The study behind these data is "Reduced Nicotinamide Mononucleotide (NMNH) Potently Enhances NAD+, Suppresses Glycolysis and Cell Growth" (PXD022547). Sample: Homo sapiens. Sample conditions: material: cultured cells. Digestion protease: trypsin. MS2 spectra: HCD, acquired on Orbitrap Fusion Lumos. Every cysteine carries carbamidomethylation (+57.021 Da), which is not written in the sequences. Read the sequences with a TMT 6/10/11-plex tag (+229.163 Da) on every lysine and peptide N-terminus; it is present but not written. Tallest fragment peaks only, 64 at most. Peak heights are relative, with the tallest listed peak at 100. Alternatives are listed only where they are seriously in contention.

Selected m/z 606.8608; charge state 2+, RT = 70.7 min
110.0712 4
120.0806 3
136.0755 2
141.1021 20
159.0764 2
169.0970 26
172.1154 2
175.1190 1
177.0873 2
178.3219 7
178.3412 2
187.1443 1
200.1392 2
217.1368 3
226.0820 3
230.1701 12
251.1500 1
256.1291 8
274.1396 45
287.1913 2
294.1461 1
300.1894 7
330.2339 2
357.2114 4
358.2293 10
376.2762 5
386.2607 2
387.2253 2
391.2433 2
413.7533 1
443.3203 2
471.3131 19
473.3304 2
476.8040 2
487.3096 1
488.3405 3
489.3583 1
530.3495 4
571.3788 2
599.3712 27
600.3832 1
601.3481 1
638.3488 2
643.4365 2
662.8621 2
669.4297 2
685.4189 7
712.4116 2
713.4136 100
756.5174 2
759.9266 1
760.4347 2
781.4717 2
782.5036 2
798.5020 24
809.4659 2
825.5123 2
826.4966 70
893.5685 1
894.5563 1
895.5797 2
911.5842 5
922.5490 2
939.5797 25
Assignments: y(2) +AS at 177.0873; y(3) +P at 274.1396; y(4) +I at 387.2253; b(1) +G at 287.1913; b(2) +A at 358.2293; b(3) +L at 471.3131; b(4) +Q at 599.3712; b(5) +N at 713.4136; b(6) +I at 826.4966; b(7) +I at 939.5797; y(2)-H2O at 159.0764; y(3)-H2O at 256.1291; b(6)-NH3 at 809.4659; b(7)-NH3 at 922.5490; a(2) at 330.2339; a(3) at 443.3203; a(4) at 571.3788; a(5) at 685.4189; a(6) at 798.5020; a(7) at 911.5842; int PA-CO at 141.1021; int PA at 169.0970; cleaved tag at 230.1701
Rank 1: GALQNIIPAS
Conf.: high
Mods: only the fixed ones
Molecular formula: C51[13C]4H94N13[15N]O16
Theoretical neutral mass: 1211.7077 Da
Intensity explained: 82%
Backbone bonds with an ion: 8 of 9
Organism: Homo sapiens
Neutral mass: 1211.707 Da
Termini: one end was not made by the enzyme
Stretches of unproven order: A9-S10